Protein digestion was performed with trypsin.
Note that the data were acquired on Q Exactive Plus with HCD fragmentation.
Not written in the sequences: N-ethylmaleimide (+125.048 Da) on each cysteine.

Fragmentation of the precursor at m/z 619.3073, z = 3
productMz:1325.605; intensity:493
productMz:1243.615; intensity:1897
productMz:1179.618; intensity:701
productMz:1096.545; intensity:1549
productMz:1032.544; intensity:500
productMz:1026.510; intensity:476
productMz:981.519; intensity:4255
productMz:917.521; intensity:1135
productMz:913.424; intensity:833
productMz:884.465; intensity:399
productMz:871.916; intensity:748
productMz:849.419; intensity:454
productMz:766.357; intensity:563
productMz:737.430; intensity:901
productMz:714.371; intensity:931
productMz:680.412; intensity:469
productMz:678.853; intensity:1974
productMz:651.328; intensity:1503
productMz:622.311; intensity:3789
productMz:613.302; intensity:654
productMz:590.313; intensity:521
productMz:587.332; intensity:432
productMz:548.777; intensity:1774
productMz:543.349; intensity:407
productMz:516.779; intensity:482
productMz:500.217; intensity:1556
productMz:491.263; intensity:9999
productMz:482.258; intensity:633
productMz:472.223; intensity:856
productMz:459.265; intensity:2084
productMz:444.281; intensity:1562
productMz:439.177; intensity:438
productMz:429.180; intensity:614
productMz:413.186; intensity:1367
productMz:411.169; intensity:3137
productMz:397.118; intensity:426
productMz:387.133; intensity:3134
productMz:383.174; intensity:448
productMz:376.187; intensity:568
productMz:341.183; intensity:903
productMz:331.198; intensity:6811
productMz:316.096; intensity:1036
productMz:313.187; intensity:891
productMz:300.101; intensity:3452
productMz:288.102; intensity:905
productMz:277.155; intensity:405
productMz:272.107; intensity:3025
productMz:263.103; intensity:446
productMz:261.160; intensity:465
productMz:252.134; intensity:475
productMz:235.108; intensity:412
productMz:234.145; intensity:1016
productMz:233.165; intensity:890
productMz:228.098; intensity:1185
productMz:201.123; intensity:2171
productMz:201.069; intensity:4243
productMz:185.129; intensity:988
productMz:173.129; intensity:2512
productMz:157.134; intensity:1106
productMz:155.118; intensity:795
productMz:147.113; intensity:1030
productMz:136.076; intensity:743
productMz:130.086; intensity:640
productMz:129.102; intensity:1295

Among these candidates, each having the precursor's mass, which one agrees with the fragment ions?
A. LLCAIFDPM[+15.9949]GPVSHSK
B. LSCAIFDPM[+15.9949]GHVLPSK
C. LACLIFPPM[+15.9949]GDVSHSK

Pick B, LSCAIFDPM[+15.9949]GHVLPSK. Count the b and y ions that match: 3 for A, 21 for B and 5 for C.

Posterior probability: 99%
Ions assigned: 147.113 y1, 234.145 y2, 331.198 y3, 444.281 y4, 543.349 y5, 680.412 y6, 737.430 y7, 884.465 y8, 981.519 y9, 491.263 y9++, 1096.545 y10, 548.777 y10++, 1243.615 y11, 622.311 y11++, 678.853 y12++, 714.371 y13++, 871.916 y15++, 201.123 b2, 429.180 b3, 500.217 b4, 613.302 b5, 129.102 y1-H2O, 130.086 y1-NH3, 313.187 y3-H2O, 917.521 y9-CH4SO, 459.265 y9-CH4SO++, 482.258 y9-H2O++, 1032.544 y10-CH4SO, 516.779 y10-CH4SO++, 1179.618 y11-CH4SO, 590.313 y11-CH4SO++, 411.169 b3-H2O, 173.129 a2, 472.223 a4, 157.134 int AI-CO, 185.129 int AI, 233.165 int IF-CO, 235.108 int FD-CO, 261.160 int IF, 263.103 int FD, 272.107 int CA-CO, 288.102 int SC-CO, 300.101 int CA, 316.096 int SC, 376.187 int IFD, 387.133 int SCA, 413.186 int CAI, 439.177 int PM[+15.9949]GH, 651.328 int PM[+15.9949]GHVL